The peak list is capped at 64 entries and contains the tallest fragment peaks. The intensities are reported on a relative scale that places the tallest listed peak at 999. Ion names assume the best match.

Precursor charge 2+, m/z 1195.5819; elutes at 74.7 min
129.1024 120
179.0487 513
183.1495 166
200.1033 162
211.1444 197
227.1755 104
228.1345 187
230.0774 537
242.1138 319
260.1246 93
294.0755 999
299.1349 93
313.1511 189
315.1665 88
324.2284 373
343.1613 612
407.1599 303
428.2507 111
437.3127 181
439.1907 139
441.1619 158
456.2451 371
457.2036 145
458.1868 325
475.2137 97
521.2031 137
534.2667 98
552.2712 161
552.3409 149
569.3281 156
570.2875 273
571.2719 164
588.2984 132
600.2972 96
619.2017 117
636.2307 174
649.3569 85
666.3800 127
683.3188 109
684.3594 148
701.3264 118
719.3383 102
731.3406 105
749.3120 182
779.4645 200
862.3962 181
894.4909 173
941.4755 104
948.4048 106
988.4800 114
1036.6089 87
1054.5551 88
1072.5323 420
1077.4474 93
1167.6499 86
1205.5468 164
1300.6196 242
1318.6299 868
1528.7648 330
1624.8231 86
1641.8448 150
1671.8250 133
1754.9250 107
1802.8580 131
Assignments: 179.0487 [y1 +C(cam)]; 294.0755 [y2 +D]; 407.1599 [y3 +L]; 521.2031 [y4 +N]; 636.2307 [y5 +D]; 749.3120 [y6 +I]; 862.3962 [y7 +L]; 1072.5323 [y9 +PI]; 1671.8250 [y14]; 1802.8580 [y15 +M]; 260.1246 [b3 +AST]; 475.2137 [b6 +AGS]; 588.2984 [b7 +L]; 719.3383 [b8 +M]; 948.4048 [b10 +ND]; 1077.4474 [b11 +E]; 1205.5468 [b12 +K]; 1318.6299 [b13 +L]; 1528.7648 [b15 +PI]; 1641.8448 [b16 +L]; 1754.9250 [b17 +I]; 619.2017 [y5-NH3]; 242.1138 [b3-H2O]; 313.1511 [b4-H2O]; 457.2036 [b6-H2O]; 570.2875 [b7-H2O]; 701.3264 [b8-H2O]; 1300.6196 [b13-H2O]; 1624.8231 [b16-NH3]; 183.1495 [internal LP-CO]; 211.1444 [internal LP]; 227.1755 [internal IL]; 228.1345 [internal NL]; 230.0774 [internal ND]; 324.2284 [internal LPI]; 343.1613 [internal IDN]; 437.3127 [internal LPIL]; 456.2451 [internal LIDN]; 458.1868 [internal DNLD]; 552.3409 [internal PILID]; 666.3800 [internal PILIDN]
Candidate: ASTAGSLMNDEKLPILIDNLDC(cam) (99%)
Mods: carbamidomethylation on C22
Matched intensity: 78%
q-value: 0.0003
Measured neutral mass: 2389.149 Da
Order taken from the database: A1-T3, A4-S6, N9-D10, P14-I15

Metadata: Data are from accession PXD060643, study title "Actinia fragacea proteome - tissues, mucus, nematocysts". Species sampled: Actinia fragacea. Experimental condition: extract: SDT buffer protein extract, trypsin digest. Proteins were digested with trypsin. The peptide ions were fragmented by HCD; the mass spectrometer was Q Exactive HF.